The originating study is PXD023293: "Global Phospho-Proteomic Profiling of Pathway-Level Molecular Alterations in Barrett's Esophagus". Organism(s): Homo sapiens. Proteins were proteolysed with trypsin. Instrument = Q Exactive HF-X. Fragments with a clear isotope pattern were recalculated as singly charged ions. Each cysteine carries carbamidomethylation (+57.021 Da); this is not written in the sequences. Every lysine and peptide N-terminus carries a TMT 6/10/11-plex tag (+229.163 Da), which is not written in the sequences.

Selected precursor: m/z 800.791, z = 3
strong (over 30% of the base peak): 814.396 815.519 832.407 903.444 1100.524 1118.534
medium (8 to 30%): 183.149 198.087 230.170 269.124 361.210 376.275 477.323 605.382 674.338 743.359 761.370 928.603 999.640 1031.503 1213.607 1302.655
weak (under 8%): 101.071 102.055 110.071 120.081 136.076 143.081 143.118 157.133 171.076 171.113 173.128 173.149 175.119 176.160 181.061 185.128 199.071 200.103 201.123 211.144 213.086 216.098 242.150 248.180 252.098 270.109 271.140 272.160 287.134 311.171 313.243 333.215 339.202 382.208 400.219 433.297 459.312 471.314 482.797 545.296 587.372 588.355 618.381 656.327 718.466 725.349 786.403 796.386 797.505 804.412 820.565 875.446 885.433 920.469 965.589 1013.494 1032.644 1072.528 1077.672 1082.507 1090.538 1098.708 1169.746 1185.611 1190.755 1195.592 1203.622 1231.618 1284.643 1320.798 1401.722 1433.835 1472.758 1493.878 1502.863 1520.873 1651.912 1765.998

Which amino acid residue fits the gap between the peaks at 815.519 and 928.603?
The match is leucine or isoleucine (L/I): gap 113.084, residue mass 113.084.

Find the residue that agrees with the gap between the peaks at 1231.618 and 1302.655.
The interval measures 71.037 and matches alanine (A), residue mass 71.037.

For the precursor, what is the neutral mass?
First m/z − 1.00728, then × 3: 2399.351 Da.

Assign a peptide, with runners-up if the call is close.
MPSESAAQSLAVALPLQTK
P(correct): 0.99
Also possible: none found

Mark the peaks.
| m/z | ion |
|---|---|
| 101.071 | Imm-Q |
| 102.055 | Imm-E |
| 143.081 | int(AA) |
| 143.118 | int(AV-CO) |
| 157.133 | int(LA-CO) |
| 171.113 | int(AV) |
| 173.128 | int(SL-CO) |
| 183.149 | int(LP-CO) |
| 185.128 | int(LA) |
| 198.087 | int(QS-H2O) |
| 200.103 | int(AQ) |
| 201.123 | int(SL) |
| 211.144 | int(LP) |
| 216.098 | int(QS) |
| 230.170 | tag ion |
| 242.150 | int(LQ) |
| 269.124 | int(AQS-H2O) |
| 271.140 | int(AAQ) |
| 272.160 | int(SLA) |
| 287.134 | int(AQS) |
| 333.215 | a1 |
| 339.202 | int(PLQ) |
| 361.210 | b1 |
| 376.275 | y1 |
| 400.219 | int(AQSL) |
| 459.312 | y2-H2O |
| 477.323 | y2 |
| 545.296 | b3 |
| 587.372 | y3-H2O |
| 588.355 | y3-NH3 |
| 605.382 | y3 |
| 656.327 | b4-H2O |
| 674.338 | b4 |
| 718.466 | y4 |
| 743.359 | b5-H2O |
| 761.370 | b5 |
| 797.505 | y5-H2O |
| 804.412 | a6 |
| 814.396 | b6-H2O |
| 815.519 | y5 |
| 832.407 | b6 |
| 875.446 | a7 |
| 885.433 | b7-H2O |
| 903.444 | b7 |
| 928.603 | y6 |
| 999.640 | y7 |
| 1013.494 | b8-H2O |
| 1031.503 | b8 |
| 1090.538 | a9 |
| 1098.708 | y8 |
| 1100.524 | b9-H2O |
| 1118.534 | b9 |
| 1169.746 | y9 |
| 1203.622 | a10 |
| 1213.607 | b10-H2O |
| 1231.618 | b10 |
| 1284.643 | b11-H2O |
| 1302.655 | b11 |
| 1401.722 | b12 |
| 1472.758 | b13 |

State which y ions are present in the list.
y1, y2, y3, y4, y5, y6, y7, y8 and y9.

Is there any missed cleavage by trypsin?
Zero.

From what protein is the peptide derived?
Pleiotropic regulator 1 (PLRG1, O43660), residues 117 to 135.